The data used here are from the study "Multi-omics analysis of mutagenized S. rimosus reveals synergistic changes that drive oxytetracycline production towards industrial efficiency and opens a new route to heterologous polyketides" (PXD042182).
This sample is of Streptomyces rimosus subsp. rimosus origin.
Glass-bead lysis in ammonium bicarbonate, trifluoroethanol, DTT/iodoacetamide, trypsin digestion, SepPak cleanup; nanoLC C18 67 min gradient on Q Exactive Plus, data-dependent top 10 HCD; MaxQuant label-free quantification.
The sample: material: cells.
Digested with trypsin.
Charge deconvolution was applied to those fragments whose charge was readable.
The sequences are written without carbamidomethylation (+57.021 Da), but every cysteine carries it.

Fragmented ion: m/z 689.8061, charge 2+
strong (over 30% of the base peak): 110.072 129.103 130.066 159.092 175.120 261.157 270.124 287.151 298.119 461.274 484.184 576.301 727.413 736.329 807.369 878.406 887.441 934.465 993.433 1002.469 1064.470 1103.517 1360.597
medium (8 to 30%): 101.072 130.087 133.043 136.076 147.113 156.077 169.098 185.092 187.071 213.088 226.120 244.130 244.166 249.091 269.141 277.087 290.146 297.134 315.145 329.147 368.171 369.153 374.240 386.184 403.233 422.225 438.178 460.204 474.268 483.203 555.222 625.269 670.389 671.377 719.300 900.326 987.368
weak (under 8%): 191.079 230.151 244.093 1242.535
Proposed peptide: QWADAACN[Deamidated]SINK
Certainty: 99%
Alternatives: none
Mods: deamidation on N8; Calculated monoisotopic mass: 1377.5983 Da; Matched intensity: 51%; Source protein: Oligopeptide-binding protein OppA (oppA2, A0ABY3YZP0); Protein positions: 395-406; Observed mass: 1377.598 Da; Order not shown by the fragments: Q1-W2
Fragment annotation:
147.11  y(1) +K
261.16  y(2) +N
374.24  y(3) +I
461.27  y(4) +S
576.30  y(5) +N[Deamidated]
736.33  y(6) +C
807.37  y(7) +A
878.41  y(8) +A
993.43  y(9) +D
1064.47  y(10) +A
315.15  b(2) +QW
386.18  b(3) +A
129.10  y(1)-H2O
130.09  y(1)-NH3
244.13  y(2)-NH3
719.30  y(6)-NH3
297.13  b(2)-H2O
298.12  b(2)-NH3
368.17  b(3)-H2O
369.15  b(3)-NH3
483.20  b(4)-H2O
484.18  b(4)-NH3
555.22  b(5)-NH3
625.27  b(6)-H2O
900.33  b(8)-H2O
987.37  b(9)-H2O
101.07  a(1)
287.15  a(2)
187.07  int(AD)
329.15  int(ADAA)
133.04  imm(C(cam))
159.09  imm(W)